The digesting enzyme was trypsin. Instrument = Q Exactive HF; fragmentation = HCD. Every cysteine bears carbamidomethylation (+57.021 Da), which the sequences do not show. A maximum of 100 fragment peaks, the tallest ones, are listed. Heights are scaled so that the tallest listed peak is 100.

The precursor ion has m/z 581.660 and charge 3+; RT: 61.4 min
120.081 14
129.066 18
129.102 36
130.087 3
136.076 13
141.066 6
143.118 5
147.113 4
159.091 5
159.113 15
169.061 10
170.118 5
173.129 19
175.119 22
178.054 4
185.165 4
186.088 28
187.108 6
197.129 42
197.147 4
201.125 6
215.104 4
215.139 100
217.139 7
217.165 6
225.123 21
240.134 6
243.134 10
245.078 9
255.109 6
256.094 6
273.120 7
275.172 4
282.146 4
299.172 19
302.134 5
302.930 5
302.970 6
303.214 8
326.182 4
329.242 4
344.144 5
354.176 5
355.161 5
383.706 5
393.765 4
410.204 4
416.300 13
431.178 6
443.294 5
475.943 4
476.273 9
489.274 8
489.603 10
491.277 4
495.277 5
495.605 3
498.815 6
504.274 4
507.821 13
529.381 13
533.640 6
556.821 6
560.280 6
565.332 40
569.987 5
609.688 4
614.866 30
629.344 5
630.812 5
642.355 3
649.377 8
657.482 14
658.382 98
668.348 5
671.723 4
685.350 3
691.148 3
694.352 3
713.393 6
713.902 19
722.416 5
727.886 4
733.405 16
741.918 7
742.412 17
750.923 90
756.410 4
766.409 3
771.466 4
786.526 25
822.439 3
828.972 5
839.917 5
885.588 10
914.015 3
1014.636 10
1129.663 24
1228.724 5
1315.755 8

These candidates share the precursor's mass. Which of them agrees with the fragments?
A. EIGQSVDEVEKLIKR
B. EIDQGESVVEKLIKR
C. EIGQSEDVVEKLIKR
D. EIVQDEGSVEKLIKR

A, sequence EIGQSVDEVEKLIKR.

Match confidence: confident
Marked peaks:
  159.11 internal SV-28
  175.12 y1
  186.09 internal GQ
  187.11 internal SV
  215.10 internal VD
  215.14 a2
  225.12 b2-18
  243.13 b2
  245.08 internal DE
  255.11 internal GQS-18
  273.12 internal GQS
  282.15 b3-18
  299.17 internal IGQ
  302.13 internal SVD
  303.21 y2
  329.24 y5^2
  344.14 internal VDE
  393.77 y6^2
  410.20 b4-18
  416.30 y3
  431.18 internal SVDE
  443.29 y7^2
  498.82 y8-18^2
  507.82 y8^2
  529.38 y4
  556.82 y9-17^2
  565.33 y9^2
  614.87 y10^2
  649.38 y11-18^2
  657.48 y5
  658.38 y11^2
  713.90 y12-17^2
  722.42 y12^2
  741.92 y13-18^2
  742.41 y13-17^2
  750.92 y13^2
  786.53 y6
  885.59 y7
  1014.64 y8
  1129.66 y9
  1228.72 y10
  1315.76 y11